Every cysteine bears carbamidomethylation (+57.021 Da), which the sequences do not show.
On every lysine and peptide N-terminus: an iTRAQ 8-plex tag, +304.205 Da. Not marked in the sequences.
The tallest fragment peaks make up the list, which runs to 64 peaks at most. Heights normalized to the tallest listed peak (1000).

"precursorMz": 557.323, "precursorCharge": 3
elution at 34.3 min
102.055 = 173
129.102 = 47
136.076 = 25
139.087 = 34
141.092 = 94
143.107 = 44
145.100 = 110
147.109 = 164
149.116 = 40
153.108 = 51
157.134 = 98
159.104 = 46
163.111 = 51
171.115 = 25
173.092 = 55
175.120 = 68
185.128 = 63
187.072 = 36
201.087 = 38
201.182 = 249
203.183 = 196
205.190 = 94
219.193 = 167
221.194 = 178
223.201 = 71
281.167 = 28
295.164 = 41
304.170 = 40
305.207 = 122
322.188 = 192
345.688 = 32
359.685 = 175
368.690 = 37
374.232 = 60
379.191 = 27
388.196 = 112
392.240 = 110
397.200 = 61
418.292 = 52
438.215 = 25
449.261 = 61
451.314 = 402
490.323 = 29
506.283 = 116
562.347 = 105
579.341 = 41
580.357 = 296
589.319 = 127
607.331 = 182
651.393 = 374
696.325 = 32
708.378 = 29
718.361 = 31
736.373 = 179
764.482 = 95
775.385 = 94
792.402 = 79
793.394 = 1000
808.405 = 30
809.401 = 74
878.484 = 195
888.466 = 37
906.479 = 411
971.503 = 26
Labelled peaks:
- y(1) +K, 451.31
- y(2) +E, 580.36
- y(3) +A, 651.39
- y(4) +L, 764.48
- b(1) +S, 392.24
- b(2) +G, 449.26
- b(3) +G, 506.28
- b(4) +T, 607.33
- b(5) +E, 736.37
- b(6) +G, 793.39
- b(7) +L, 906.48
- y(2)-H2O, 562.35
- y(4)-NH3++, 374.23
- b(4)-H2O, 589.32
- b(5)-H2O, 718.36
- b(6)-H2O, 775.39
- b(7)-H2O, 888.47
- a(5), 708.38
- a(7), 878.48
- internal LA-CO, 157.13
- internal AE-CO, 173.09
- internal LA, 185.13
- internal AE, 201.09
- imm(E), 102.06
Suggested sequence: SGGTEGLLAEK
Reliability: high, 99%
Modifications: only the fixed ones; Monoisotopic mass: 1668.9508 Da; Stretches of unproven order: none

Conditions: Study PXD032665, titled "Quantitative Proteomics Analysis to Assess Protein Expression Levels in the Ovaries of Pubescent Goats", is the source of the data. The sample was prepared from Capra hircus. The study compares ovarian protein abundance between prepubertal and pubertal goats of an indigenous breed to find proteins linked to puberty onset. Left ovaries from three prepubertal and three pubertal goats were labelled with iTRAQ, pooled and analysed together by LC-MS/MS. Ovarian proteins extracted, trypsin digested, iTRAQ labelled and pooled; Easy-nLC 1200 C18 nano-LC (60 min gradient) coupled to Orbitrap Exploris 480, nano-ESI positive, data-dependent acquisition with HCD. Sample details: strain: Anhui white goat; material: ovary; itraq mix: prepubertal and pubertal ovaries. The peptides come from proteins digested with trypsin.